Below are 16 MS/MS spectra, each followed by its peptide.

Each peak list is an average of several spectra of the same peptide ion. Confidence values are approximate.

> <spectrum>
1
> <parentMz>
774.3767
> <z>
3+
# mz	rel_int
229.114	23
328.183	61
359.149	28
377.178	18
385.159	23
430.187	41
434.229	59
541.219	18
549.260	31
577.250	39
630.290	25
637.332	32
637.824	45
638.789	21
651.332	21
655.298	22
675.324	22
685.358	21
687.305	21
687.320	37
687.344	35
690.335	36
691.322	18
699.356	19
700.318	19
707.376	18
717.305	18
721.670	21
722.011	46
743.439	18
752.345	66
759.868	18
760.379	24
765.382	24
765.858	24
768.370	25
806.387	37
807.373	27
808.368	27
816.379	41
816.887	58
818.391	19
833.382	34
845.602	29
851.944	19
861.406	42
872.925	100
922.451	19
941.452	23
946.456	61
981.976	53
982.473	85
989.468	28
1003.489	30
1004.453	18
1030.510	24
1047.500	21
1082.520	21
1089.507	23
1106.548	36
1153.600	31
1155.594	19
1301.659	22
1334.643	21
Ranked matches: {"SAAEAFLQQVDSAAVFHN[Deamidated]ASTR": "99%"}
Theoretical neutral mass: 2320.1084 Da | Bonds covered: 12 of 21
Peaks accounted for: [(359.15, "b4"), (430.19, "b5"), (434.23, "y4"), (549.26, "y5"), (577.25, "b6"), (630.29, "y12-NH3(2+)"), (638.79, "y12(2+)"), (690.34, "b7"), (721.67, "y20(3+)"), (722.01, "y20(3+) M+1"), (752.35, "y14(2+)"), (768.37, "parent-H2O(3+)"), (807.37, "y15-H2O(2+)"), (816.38, "y15(2+)"), (816.89, "y15(2+) M+1"), (818.39, "b8"), (833.38, "y7"), (872.93, "y16(2+)"), (946.46, "b9"), (981.98, "y18(2+)"), (982.47, "y18(2+) M+1"), (1003.49, "y9")]

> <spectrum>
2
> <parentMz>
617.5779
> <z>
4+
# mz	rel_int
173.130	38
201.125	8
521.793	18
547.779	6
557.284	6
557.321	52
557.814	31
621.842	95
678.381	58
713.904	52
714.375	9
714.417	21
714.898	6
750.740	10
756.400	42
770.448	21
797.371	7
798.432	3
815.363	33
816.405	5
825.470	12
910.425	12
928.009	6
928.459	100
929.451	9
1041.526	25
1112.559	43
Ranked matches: {"SLTSSHSDLLALEAAEGNNILRR": "90%"}
Theoretical neutral mass: 2466.2827 Da | Bonds covered: 9 of 22
Peaks accounted for: [(173.13, "a2"), (201.13, "b2"), (521.79, "y9(2+)"), (547.78, "b11-H2O(2+)"), (557.32, "y10(2+)"), (557.81, "y10(2+) M+1"), (621.84, "y11(2+)"), (678.38, "y12(2+)"), (713.90, "y13(2+)"), (714.42, "y13(2+) M+1"), (756.40, "y21(3+)"), (770.45, "y14(2+)"), (797.37, "b8-H2O"), (815.36, "b8"), (825.47, "y7-NH3"), (910.43, "b9-H2O"), (928.01, "y17(2+)"), (928.46, "b9"), (929.45, "b9 M+1"), (1041.53, "b10"), (1112.56, "b11")]

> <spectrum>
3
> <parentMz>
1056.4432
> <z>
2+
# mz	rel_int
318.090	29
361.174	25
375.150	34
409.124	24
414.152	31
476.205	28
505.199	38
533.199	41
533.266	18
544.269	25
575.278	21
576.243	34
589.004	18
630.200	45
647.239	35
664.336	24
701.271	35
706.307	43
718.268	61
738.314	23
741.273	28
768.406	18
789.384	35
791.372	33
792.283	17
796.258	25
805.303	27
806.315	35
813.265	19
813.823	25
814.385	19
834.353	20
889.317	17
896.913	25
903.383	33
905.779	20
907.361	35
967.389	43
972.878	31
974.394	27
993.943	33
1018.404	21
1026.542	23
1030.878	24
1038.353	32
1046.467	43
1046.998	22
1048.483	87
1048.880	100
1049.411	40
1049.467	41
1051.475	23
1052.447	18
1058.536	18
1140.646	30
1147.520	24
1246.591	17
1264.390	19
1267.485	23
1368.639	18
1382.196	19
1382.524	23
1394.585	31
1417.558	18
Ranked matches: {"SGQMENASC[Carbamidomethyl]VQEEEMINR": "90%"}
Theoretical neutral mass: 2110.8718 Da | Bonds covered: 8 of 17
Peaks accounted for: [(505.20, "a5"), (533.20, "b5"), (533.27, "y4"), (630.20, "b6-NH3"), (647.24, "b6"), (701.27, "b7-NH3"), (718.27, "b7"), (791.37, "y6"), (805.30, "b8"), (903.38, "y7-NH3"), (1048.48, "y8"), (1147.52, "y9"), (1394.59, "y11")]

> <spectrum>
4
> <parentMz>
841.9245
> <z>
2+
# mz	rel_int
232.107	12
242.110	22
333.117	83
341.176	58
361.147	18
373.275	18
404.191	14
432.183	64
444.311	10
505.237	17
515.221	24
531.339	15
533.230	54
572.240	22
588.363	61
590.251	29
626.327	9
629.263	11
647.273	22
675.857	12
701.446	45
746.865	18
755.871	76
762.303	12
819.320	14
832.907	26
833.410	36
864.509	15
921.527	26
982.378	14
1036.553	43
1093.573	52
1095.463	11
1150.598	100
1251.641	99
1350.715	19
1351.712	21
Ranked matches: {"TAC[Carbamidomethyl]VTGGN[Deamidated]GYIGSALIK": "99%"}
Theoretical neutral mass: 1681.8345 Da | Bonds covered: 13 of 16
Peaks accounted for: [(333.12, "b3"), (361.15, "int C[Carbamidomethyl]VT"), (373.28, "y3"), (404.19, "a4"), (432.18, "b4"), (444.31, "y4"), (505.24, "a5"), (515.22, "b5-H2O"), (531.34, "y5"), (533.23, "b5"), (572.24, "b6-H2O"), (588.36, "y6"), (590.25, "b6"), (626.33, "y13(2+)"), (629.26, "b7-H2O"), (647.27, "b7"), (675.86, "y14(2+)"), (701.45, "y7"), (746.87, "y15-H2O(2+)"), (755.87, "y15(2+)"), (762.30, "b8"), (819.32, "b9"), (832.91, "parent-H2O(2+)"), (833.41, "parent-H2O(2+) M+1"), (864.51, "y8"), (921.53, "y9"), (982.38, "b10"), (1036.55, "y10"), (1093.57, "y11"), (1095.46, "b11"), (1150.60, "y12"), (1251.64, "y13"), (1350.72, "y14"), (1351.71, "y14 M+1")]

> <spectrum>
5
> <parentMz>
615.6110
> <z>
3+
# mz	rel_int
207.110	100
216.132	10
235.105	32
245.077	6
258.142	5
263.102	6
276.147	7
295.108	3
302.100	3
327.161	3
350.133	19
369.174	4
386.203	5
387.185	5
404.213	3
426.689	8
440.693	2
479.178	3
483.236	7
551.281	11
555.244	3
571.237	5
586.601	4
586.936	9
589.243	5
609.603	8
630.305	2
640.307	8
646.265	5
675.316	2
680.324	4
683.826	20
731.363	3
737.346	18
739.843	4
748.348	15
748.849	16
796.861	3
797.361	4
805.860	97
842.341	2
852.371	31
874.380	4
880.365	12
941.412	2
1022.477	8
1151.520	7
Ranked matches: {"SFDESKEGIDGEFQEK": "99%"}
Theoretical neutral mass: 1843.8112 Da | Bonds covered: 13 of 15
Peaks accounted for: [(207.11, "a2"), (216.13, "int SK"), (235.11, "b2"), (245.08, "int DE"), (258.14, "y2-H2O"), (263.10, "int FD"), (302.10, "int DGE"), (350.13, "b3"), (369.17, "y6(2+)"), (386.20, "y3-H2O"), (387.19, "y3-NH3"), (404.21, "y3"), (426.69, "y7(2+)"), (479.18, "b4"), (483.24, "y8(2+)"), (551.28, "y4"), (586.60, "y15(3+)"), (609.60, "parent-H2O(3+)"), (640.31, "y11(2+)"), (675.32, "y12-NH3(2+)"), (680.32, "y5"), (683.83, "y12(2+)"), (737.35, "y6"), (748.35, "y13(2+)"), (748.85, "y13(2+) M+1"), (796.86, "y14-H2O(2+)"), (797.36, "y14-H2O(2+) M+1"), (805.86, "y14(2+)"), (852.37, "y7"), (880.37, "b8"), (1022.48, "y9"), (1151.52, "y10")]

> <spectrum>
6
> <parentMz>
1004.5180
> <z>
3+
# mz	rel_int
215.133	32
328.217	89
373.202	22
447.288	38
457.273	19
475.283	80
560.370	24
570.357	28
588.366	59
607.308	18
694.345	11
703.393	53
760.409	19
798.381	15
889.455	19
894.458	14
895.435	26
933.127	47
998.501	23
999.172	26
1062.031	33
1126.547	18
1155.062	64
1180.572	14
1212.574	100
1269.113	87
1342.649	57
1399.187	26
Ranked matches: {"TLLFLDGEDSSM[Oxidation]LRPLAIELSSPHPEK": "90%"}
Theoretical neutral mass: 3010.5321 Da | Bonds covered: 11 of 26
Peaks accounted for: [(215.13, "b2"), (328.22, "b3"), (373.20, "y3"), (447.29, "a4"), (457.27, "b4-H2O"), (475.28, "b4"), (560.37, "a5"), (570.36, "b5-H2O"), (588.37, "b5"), (607.31, "y5"), (694.35, "y6"), (703.39, "b6"), (760.41, "b7"), (889.46, "b8"), (894.46, "y8"), (895.44, "y24(3+)"), (933.13, "y25(3+)"), (998.50, "parent-H2O(3+)"), (1062.03, "y19(2+)"), (1126.55, "y20(2+)"), (1155.06, "y21(2+)"), (1180.57, "y22-CH4SO(2+)"), (1212.57, "y22(2+)"), (1269.11, "y23(2+)"), (1342.65, "y24(2+)"), (1399.19, "y25(2+)")]

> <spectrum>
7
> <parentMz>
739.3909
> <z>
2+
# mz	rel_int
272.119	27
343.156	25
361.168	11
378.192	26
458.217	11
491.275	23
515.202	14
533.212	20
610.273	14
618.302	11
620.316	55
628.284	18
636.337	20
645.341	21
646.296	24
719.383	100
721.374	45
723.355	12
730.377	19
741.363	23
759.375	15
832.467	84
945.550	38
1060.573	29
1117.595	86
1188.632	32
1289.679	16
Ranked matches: {"STTAGDLIVELSSGK": "99%"}
Theoretical neutral mass: 1476.7672 Da | Bonds covered: 10 of 14
Peaks accounted for: [(272.12, "b3-H2O"), (343.16, "b4-H2O"), (361.17, "b4"), (378.19, "y4"), (491.28, "y5"), (515.20, "b6-H2O"), (533.21, "b6"), (618.30, "a7"), (620.32, "y6"), (628.28, "b7-H2O"), (636.34, "y13-H2O(2+)"), (645.34, "y13(2+)"), (646.30, "b7"), (719.38, "y7"), (730.38, "parent-H2O(2+)"), (741.36, "b8-H2O"), (759.38, "b8"), (832.47, "y8"), (945.55, "y9"), (1060.57, "y10"), (1117.60, "y11"), (1188.63, "y12"), (1289.68, "y13")]

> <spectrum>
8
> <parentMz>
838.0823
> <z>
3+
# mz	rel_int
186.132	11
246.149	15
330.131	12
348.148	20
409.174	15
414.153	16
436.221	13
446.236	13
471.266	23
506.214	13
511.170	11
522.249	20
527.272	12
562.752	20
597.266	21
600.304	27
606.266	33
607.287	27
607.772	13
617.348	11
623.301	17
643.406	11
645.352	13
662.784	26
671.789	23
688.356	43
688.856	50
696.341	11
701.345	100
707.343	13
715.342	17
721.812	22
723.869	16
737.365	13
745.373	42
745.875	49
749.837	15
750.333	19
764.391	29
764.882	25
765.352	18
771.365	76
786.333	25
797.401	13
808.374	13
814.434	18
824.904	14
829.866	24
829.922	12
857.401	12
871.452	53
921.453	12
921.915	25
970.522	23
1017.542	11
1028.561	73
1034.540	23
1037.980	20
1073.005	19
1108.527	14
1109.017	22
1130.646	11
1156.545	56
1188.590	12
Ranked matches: {"SIPAAC[Carbamidomethyl]FTHPEISMVGLTEPQAR": "99%"}
Theoretical neutral mass: 2511.2250 Da | Bonds covered: 11 of 22
Peaks accounted for: [(246.15, "y2"), (436.22, "y8(2+)"), (471.27, "y4"), (597.27, "b11-H2O(2+)"), (600.30, "y5"), (606.27, "b11(2+)"), (701.35, "y6"), (707.34, "y13-NH3(2+)"), (764.39, "y14(2+)"), (764.88, "y14(2+) M+1"), (771.37, "y21(3+)"), (797.40, "y7-NH3"), (814.43, "y7"), (871.45, "y8"), (970.52, "y9"), (1156.55, "y21(2+)"), (1188.59, "y11")]

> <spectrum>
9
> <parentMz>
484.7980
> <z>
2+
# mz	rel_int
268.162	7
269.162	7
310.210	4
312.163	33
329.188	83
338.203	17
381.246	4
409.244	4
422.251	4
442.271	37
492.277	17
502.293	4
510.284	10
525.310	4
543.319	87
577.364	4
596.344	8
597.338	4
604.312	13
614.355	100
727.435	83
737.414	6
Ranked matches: {"QILATIPGR": "99%"}
Theoretical neutral mass: 967.5815 Da | Bonds covered: 5 of 8
Peaks accounted for: [(268.16, "int IPG"), (312.16, "y3-NH3"), (329.19, "y3"), (338.20, "b3-NH3"), (442.27, "y4"), (510.28, "b5-NH3"), (525.31, "y5-H2O"), (543.32, "y5"), (596.34, "y6-H2O"), (597.34, "y6-H2O M+1"), (614.36, "y6"), (727.44, "y7")]

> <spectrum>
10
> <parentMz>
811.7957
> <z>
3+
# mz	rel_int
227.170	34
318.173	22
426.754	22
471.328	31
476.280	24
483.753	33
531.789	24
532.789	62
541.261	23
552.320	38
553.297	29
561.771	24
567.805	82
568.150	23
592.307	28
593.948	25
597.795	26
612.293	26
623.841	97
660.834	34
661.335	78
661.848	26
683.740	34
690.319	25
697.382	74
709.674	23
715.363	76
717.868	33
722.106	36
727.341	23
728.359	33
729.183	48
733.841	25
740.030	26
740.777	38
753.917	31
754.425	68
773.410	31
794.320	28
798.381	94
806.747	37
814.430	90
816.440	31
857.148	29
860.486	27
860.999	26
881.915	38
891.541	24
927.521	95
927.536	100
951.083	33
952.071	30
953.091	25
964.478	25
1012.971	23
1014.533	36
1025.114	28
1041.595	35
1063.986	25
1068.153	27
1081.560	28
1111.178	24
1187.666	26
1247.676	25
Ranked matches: {"RMGTLVASFVALFLLVYYLTR": "90%"}
Theoretical neutral mass: 2432.3654 Da | Bonds covered: 8 of 20
Peaks accounted for: [(318.17, "int FVA"), (531.79, "b10(2+)"), (541.26, "int YYLT"), (552.32, "y4"), (623.84, "b12(2+)"), (697.38, "b13(2+)"), (715.36, "y5"), (753.92, "b14(2+)"), (814.43, "y6"), (816.44, "b8"), (927.54, "y7"), (1014.53, "b18-NH3(2+)"), (1187.67, "y9")]

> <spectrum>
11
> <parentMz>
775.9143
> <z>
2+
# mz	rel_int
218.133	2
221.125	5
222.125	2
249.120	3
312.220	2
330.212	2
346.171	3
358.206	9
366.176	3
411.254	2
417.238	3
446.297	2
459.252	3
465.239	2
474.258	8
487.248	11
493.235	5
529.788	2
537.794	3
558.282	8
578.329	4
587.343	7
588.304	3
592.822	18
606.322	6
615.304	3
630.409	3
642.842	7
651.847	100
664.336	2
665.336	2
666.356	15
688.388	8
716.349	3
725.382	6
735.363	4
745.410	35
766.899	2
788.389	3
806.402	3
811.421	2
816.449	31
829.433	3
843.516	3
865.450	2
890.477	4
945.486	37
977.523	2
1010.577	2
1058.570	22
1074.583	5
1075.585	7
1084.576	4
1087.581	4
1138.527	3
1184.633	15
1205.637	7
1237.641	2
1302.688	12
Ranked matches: {"TFPFIEAGTLGEIR": "99%"}
Theoretical neutral mass: 1549.8140 Da | Bonds covered: 11 of 13
Peaks accounted for: [(221.13, "a2"), (222.13, "a2 M+1"), (249.12, "b2"), (346.17, "b3"), (358.21, "int PFI"), (417.24, "y3"), (465.24, "a4"), (474.26, "y4"), (487.25, "int PFIE"), (493.24, "b4"), (529.79, "y10(2+)"), (558.28, "int PFIEA"), (578.33, "a5"), (587.34, "y5"), (588.30, "b5-H2O"), (606.32, "b5"), (615.30, "int PFIEAG"), (642.84, "y12-H2O(2+)"), (651.85, "y12(2+)"), (688.39, "y6"), (725.38, "y13(2+)"), (735.36, "b6"), (745.41, "y7"), (766.90, "parent-H2O(2+)"), (788.39, "b7-H2O"), (806.40, "b7"), (816.45, "y8"), (945.49, "y9"), (1058.57, "y10"), (1205.64, "y11"), (1302.69, "y12")]

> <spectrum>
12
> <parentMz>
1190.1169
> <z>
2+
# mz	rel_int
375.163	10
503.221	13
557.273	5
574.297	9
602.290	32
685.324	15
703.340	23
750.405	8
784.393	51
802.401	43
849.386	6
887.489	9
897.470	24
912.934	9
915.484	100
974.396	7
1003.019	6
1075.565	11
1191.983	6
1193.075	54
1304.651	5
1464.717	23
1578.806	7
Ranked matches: {"SGMVQVTVLPEYPEVYNIVNK": "90%"}
Theoretical neutral mass: 2378.2192 Da | Bonds covered: 8 of 20
Peaks accounted for: [(375.16, "b4"), (503.22, "b5"), (574.30, "a6"), (602.29, "b6"), (685.32, "b7-H2O"), (703.34, "b7"), (750.41, "y6"), (784.39, "b8-H2O"), (802.40, "b8"), (887.49, "a9"), (897.47, "b9-H2O"), (915.48, "b9"), (1003.02, "y17(2+)"), (1075.57, "y9"), (1464.72, "y12")]

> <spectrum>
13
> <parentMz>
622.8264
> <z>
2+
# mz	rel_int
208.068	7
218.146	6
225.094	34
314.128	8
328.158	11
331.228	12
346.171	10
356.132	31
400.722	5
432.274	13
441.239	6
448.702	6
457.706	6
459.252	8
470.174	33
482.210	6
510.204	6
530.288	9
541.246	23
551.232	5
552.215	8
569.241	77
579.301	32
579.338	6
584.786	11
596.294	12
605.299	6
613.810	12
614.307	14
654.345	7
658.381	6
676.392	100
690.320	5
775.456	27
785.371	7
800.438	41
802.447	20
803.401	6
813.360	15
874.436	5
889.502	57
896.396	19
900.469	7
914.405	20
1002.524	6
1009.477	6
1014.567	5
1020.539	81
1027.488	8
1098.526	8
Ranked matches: {"SHMNVPFTLAK": "99%"}
Theoretical neutral mass: 1243.6383 Da | Bonds covered: 10 of 10
Peaks accounted for: [(218.15, "y2"), (225.09, "b2"), (328.16, "int PFT-H2O"), (331.23, "y3"), (346.17, "int PFT"), (356.13, "b3"), (432.27, "y4"), (448.70, "b8-H2O(2+)"), (457.71, "b8(2+)"), (459.25, "int PFTL"), (470.17, "b4"), (482.21, "int HMNV"), (530.29, "int PFTLA"), (541.25, "b10-NH3(2+)"), (551.23, "b5-H2O"), (552.22, "b5-NH3"), (569.24, "b5"), (579.30, "y10(2+)"), (579.34, "y5"), (613.81, "parent-H2O(2+)"), (614.31, "parent-NH3(2+)"), (658.38, "y6-H2O"), (676.39, "y6"), (775.46, "y7"), (785.37, "a7"), (813.36, "b7"), (889.50, "y8"), (896.40, "b8-H2O"), (914.41, "b8"), (1002.52, "y9-H2O"), (1009.48, "b9-H2O"), (1020.54, "y9"), (1027.49, "b9"), (1098.53, "b10")]

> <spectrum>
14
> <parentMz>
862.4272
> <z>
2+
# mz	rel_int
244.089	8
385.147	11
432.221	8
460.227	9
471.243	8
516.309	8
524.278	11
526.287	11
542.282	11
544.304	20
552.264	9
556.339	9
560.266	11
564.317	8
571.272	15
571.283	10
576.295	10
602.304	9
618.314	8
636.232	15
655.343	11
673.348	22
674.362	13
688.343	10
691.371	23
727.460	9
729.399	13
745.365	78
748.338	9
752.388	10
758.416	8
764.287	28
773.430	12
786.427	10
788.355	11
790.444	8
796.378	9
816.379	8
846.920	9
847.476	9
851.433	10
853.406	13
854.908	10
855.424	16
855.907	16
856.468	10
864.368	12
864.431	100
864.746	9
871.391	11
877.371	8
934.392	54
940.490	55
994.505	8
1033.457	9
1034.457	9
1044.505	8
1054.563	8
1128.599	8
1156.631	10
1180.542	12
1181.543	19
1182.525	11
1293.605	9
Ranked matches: {"SFPVLFVGIQGC[Carbamidomethyl]DER": "99%"}
Theoretical neutral mass: 1722.8399 Da | Bonds covered: 8 of 14
Peaks accounted for: [(516.31, "a5"), (544.30, "b5"), (556.34, "int PVLFV"), (636.23, "y5"), (691.37, "b6"), (745.37, "y13(2+)"), (764.29, "y6"), (790.44, "b7"), (853.41, "parent-H2O(2+)"), (877.37, "y7"), (934.39, "y8"), (1033.46, "y9"), (1034.46, "y9 M+1"), (1128.60, "b11-NH3"), (1293.61, "y11")]

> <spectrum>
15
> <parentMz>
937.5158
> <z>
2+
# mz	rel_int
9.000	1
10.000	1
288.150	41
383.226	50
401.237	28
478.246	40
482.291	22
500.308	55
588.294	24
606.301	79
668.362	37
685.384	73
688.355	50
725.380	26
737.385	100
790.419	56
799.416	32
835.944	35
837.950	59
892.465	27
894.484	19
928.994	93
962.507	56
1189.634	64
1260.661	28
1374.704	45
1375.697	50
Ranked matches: {"SLSLVNAGGIATAIQHHGK": "99%"}
Theoretical neutral mass: 1873.0170 Da | Bonds covered: 11 of 18
Peaks accounted for: [(288.15, "b3"), (383.23, "b4-H2O"), (401.24, "b4"), (478.25, "y4"), (482.29, "b5-H2O"), (500.31, "b5"), (606.30, "y5"), (668.36, "b7-NH3"), (685.38, "b7"), (725.38, "b8-NH3"), (737.39, "y15(2+)"), (790.42, "y7"), (799.42, "b9"), (835.94, "b17(2+)"), (894.48, "b10-H2O"), (928.99, "parent-NH3(2+)"), (962.51, "y9"), (1189.63, "y12"), (1260.66, "y13"), (1374.70, "y14"), (1375.70, "y14 M+1")]

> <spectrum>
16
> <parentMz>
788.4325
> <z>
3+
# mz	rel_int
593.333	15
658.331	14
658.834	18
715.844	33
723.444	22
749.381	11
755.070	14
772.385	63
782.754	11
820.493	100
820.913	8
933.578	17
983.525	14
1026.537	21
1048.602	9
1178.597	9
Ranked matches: {"TPISGGVHSATAVHDLPPPALAVR": "90%"}
Theoretical neutral mass: 2362.2757 Da | Bonds covered: 7 of 23
Peaks accounted for: [(593.33, "y11(2+)"), (658.33, "b14(2+)"), (658.83, "b14(2+) M+1"), (715.84, "b15(2+)"), (723.44, "y7"), (749.38, "b8"), (772.39, "b16(2+)"), (782.75, "parent-NH3(3+)"), (820.49, "y8"), (820.91, "b17(2+)"), (933.58, "y9"), (1026.54, "y21(2+)"), (1048.60, "y10"), (1178.60, "b13")]

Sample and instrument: Sample organism: Zea mays. Method used for fragmentation: CID.